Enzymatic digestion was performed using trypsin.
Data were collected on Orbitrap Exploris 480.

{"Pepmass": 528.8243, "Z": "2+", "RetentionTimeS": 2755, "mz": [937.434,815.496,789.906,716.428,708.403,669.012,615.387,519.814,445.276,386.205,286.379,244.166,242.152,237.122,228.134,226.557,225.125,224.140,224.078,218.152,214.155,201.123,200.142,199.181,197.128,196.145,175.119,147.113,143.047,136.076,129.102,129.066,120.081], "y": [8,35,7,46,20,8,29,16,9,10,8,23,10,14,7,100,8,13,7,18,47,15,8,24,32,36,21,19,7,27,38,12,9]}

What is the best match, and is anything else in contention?
QIVTGLNIAK [0.99]

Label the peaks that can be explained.
129.102 y1-18, 147.113 y1, 201.123 y2-17, 214.155 a2, 218.152 y2, 224.140 b2-18, 225.125 b2-17, 228.134 LN internal, 242.152 b2, 386.205 TGLN internal, 445.276 y4, 519.814 p-18^2, 615.387 y6, 708.403 b7-18, 716.428 y7, 815.496 y8

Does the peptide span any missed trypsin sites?
No, none.